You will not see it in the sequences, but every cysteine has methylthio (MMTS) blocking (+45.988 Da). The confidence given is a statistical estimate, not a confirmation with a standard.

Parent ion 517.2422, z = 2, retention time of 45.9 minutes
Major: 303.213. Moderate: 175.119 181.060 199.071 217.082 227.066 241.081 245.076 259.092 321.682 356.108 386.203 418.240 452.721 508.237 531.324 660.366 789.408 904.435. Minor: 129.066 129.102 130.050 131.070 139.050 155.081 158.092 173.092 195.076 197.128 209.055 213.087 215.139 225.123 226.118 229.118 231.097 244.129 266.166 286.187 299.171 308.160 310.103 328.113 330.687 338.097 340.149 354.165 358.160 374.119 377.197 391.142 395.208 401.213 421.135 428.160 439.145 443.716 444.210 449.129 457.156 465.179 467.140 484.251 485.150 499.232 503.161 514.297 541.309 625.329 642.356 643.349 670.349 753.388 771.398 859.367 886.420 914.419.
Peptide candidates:
1) EDEELDKR (very high)
Modified residues: none
Molecular formula: C41H68N12O19
Calculated mass: 1032.4724 Da
Error: -2.4 ppm
Share of listed intensity explained: 81%
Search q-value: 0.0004
Marked peaks:
y1-NH3: 158.092
y1: 175.119
a2: 217.082
b2-H2O: 227.066
int. LD: 229.118
int. EE-CO: 231.097
int. EE-H2O: 241.081
int. DK: 244.129
b2: 245.076
int. EE: 259.092
y4^2: 266.166
y2-NH3: 286.187
y2: 303.213
y5-H2O^2: 321.682
y5^2: 330.687
int. ELD-H2O: 340.149
b3-H2O: 356.108
int. ELD: 358.160
b3: 374.119
y6-H2O^2: 386.203
y6^2: 395.208
y3-NH3: 401.213
y3: 418.240
y7-H2O^2: 443.716
y7-NH3^2: 444.210
y7^2: 452.721
b4-H2O: 485.150
b4: 503.161
parent-H2O^2: 508.237
y4-NH3: 514.297
y4: 531.324
y5-H2O: 642.356
y5: 660.366
y6-H2O: 771.398
y6: 789.408
b7: 859.367
y7-H2O: 886.420
y7: 904.435

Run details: Species of origin: Marchantia polymorpha. Protease used: trypsin. Setup: Orbitrap Exploris 480, HCD.